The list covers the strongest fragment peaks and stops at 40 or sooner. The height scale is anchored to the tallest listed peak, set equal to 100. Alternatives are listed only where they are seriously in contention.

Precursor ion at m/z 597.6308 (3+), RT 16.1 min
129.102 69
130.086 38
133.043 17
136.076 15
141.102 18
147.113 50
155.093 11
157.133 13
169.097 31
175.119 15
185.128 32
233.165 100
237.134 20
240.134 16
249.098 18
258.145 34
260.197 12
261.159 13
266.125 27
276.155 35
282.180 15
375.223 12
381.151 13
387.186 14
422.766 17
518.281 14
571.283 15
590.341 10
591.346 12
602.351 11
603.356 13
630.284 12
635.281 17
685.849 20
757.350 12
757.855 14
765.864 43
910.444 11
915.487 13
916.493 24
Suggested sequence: FIC[+57.0215]GTQDSHKVLEEK (prob. 90%)
PTMs: carbamidomethylation on C3 | Elemental formula: C77H123N21O26S | Precursor mass error: +2.1 ppm | Matched intensity: 53% | Protein match: 2-amino-3-ketobutyrate coenzyme A ligase (kbl, B6ESA3) | Location: 81-95 | Species: Aliivibrio salmonicida | Neutral mass: 1789.871 Da | Order not shown by the fragments: F1-I2, G4-V11, L12-E13
Fragment assignments:
y1-H2O: 129.102
y1-NH3: 130.086
Imm-C(cam): 133.043
y1: 147.113
a2: 233.165
y2-H2O: 258.145
b2: 261.159
y2: 276.155
y3-H2O: 387.186
y4: 518.281
y12++: 685.849
y13-NH3++: 757.350
y13-NH3++ 13C: 757.855
y13++: 765.864

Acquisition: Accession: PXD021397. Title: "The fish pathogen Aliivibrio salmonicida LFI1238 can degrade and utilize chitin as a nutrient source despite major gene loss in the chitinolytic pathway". Species of origin: Aliivibrio salmonicida LFI1238. Conditions of this sample: strain: LFI1238; medium: minimal medium with 1% beta-chitin as sole carbon source; time: mid-exponential phase. The sample was digested using trypsin. Acquired on Q Exactive with HCD.